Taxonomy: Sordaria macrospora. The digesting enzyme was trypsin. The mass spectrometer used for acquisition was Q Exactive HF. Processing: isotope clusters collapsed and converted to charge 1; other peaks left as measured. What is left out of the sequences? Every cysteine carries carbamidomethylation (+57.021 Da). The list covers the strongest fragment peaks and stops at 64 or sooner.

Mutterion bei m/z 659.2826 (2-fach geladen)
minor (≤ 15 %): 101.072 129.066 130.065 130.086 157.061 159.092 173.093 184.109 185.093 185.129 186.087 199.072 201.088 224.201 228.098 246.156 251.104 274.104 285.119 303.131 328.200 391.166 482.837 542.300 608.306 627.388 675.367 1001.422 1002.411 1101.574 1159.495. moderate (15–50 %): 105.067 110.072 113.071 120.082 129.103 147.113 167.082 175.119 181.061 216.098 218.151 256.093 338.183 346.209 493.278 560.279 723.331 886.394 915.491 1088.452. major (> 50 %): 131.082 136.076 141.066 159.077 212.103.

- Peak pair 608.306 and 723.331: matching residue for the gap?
  Observed 115.025, residue mass 115.027, matched to aspartate (D).

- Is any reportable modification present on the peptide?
  No, nothing to report.

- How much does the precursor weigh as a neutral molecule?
  Computed: 1316.551 Da. Method: (m/z − 1.00728) × 2.

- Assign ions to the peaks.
  imm(Q): 101.072
imm(F): 120.082
y(1)-H2O: 129.103
y(1)-NH3: 130.086
a(2): 131.082
imm(Y): 136.076
b(2)-H2O: 141.066
y(1): 147.113
b(2): 159.077
b(3)-H2O: 212.103
y(2): 218.151
int. ASD-H2O: 256.093
int. ASD: 274.104
y(3)-H2O: 328.200
y(3): 346.209
y(4): 493.278
y(5): 608.306
y(6): 723.331
y(7): 886.394
y(8): 1001.422
y(9): 1088.452
y(10): 1159.495

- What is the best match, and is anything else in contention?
  ASASDYDDFQAK
Est. probability: 99%
Close rivals: -

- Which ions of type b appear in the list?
  b2.

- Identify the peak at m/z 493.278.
  The peak at m/z 493.278 comes from y(4), that is, the last 4 residues (FQAK), charge 1+.

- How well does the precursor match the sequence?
  The error is -1.1 ppm relative to the theoretical m/z of 659.2833.